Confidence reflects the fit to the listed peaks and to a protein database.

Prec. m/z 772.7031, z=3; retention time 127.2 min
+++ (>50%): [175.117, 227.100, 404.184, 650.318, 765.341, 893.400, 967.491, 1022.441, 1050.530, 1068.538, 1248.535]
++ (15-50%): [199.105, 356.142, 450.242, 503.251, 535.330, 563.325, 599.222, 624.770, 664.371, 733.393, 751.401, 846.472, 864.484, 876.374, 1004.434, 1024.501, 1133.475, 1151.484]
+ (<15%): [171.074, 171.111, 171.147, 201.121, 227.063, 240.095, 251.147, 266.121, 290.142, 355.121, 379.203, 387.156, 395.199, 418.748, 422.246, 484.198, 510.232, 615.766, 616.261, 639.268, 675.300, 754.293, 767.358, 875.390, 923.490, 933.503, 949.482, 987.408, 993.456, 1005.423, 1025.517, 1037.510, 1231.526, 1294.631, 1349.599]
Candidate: ALGAHLTSICTPEEQDFVNDR (0.99)
Monoisotopic mass: 2315.0852 Da; Precursor error: +1.0 ppm; Intensity explained: 90%; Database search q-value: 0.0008; Protein: Brevican core protein (Bcan, P55068); Taxon: Rattus norvegicus; Observed mass: 2315.087 Da
Labelled peaks:
- 171.11: int. LG
- 175.12: y1
- 199.11: int. TP
- 201.12: int. SI
- 227.10: int. PE
- 251.15: int. HL
- 266.12: int. GAH
- 290.14: y2
- 356.14: int. PEE
- 379.20: int. LGAH
- 387.16: y3-NH3
- 404.18: y3
- 422.25: a5
- 450.24: b5
- 484.20: int. PEEQ
- 503.25: y4
- 535.33: a6
- 563.33: b6
- 599.22: int. PEEQD
- 615.77: y10-H2O(2+)
- 616.26: y10-NH3(2+)
- 624.77: y10(2+)
- 650.32: y5
- 664.37: b7
- 675.30: y11(2+)
- 733.39: b8-H2O
- 751.40: b8
- 765.34: y6
- 767.36: b15-H2O(2+)
- 846.47: b9-H2O
- 864.48: b9
- 875.39: y7-H2O
- 876.37: y7-NH3
- 893.40: y7
- 949.48: b10-H2O
- 967.49: b10
- 1004.43: y8-H2O
- 1005.42: y8-NH3
- 1022.44: y8
- 1050.53: b11-H2O
- 1068.54: b11
- 1133.48: y9-H2O
- 1151.48: y9
- 1248.54: y10
- 1294.63: b13

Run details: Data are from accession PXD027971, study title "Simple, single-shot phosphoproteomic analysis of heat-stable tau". The study covers Macaca mulatta and Rattus norvegicus. Digest: trypsin. The mass spectrometer used for acquisition was Q Exactive.